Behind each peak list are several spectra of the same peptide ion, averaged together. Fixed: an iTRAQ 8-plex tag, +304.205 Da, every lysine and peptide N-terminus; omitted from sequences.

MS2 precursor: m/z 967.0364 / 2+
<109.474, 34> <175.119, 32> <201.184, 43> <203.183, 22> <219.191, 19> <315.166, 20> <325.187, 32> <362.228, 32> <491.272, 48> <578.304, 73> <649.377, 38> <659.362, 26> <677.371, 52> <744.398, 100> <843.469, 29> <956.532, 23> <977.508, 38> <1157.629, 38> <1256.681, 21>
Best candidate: GESVVSNLVPVQSASR (99%)
Mods: only the fixed ones; Formula: C75[13C]7H141N24[15N]O28; Theoretical neutral mass: 1932.0583 Da; Intensity explained: 84%; Cleavages seen: 9 of 15; Protein: Eukaryotic translation initiation factor isoform 4G-1 (EIF(ISO)4G1, Q93ZT6)
Matched peaks: 175.119 y(1), 315.166 y(3)-H2O, 325.187 PVQ internal, 362.228 b(1), 491.272 b(2), 578.304 b(3), 649.377 a(4), 659.362 b(4)-H2O, 677.371 b(4), 744.398 y(7), 843.469 y(8), 956.532 y(9), 977.508 b(7), 1157.629 y(11), 1256.681 y(12)

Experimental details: The specimen is from Arabidopsis thaliana. For these spectra the fragmentation method was HCD.